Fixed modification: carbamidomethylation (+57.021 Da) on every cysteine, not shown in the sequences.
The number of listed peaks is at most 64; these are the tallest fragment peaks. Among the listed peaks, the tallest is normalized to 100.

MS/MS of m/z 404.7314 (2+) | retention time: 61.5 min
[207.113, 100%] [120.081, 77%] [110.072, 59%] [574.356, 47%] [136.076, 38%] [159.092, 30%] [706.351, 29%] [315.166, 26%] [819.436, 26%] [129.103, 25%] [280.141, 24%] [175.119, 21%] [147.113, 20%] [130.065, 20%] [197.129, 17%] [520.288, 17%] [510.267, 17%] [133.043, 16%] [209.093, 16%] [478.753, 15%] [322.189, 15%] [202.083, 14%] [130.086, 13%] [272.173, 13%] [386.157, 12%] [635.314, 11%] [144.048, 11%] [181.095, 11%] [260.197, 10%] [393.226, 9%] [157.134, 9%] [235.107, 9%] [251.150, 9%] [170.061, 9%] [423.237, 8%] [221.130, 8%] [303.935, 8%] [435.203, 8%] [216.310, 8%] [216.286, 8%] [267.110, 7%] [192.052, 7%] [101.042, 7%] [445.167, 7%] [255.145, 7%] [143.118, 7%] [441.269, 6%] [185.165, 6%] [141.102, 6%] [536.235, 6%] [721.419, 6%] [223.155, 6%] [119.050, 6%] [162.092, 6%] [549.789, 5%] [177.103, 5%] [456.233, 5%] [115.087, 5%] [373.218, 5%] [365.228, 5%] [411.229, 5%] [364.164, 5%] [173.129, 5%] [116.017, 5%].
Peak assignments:
147.11  y1+
260.20  y2+
574.36  y5+
721.42  y6+
235.11  b2+
129.10  y1-H2O+
130.09  y1-NH3+
207.11  a2+
315.17  int. SNL
120.08  imm(F)
Potential peptides:
* SFSNLIK: tentative, 50%
* YADAKLK: tentative, 40%
Precursor neutral mass: 807.448 Da

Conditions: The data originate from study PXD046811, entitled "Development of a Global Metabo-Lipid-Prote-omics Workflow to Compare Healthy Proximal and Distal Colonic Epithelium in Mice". Material from Mus musculus was analysed. Recorded for this sample: genotype: wild type; health: healthy. Protease used: trypsin. MS instrument: Q Exactive HF-X | fragmentation: HCD.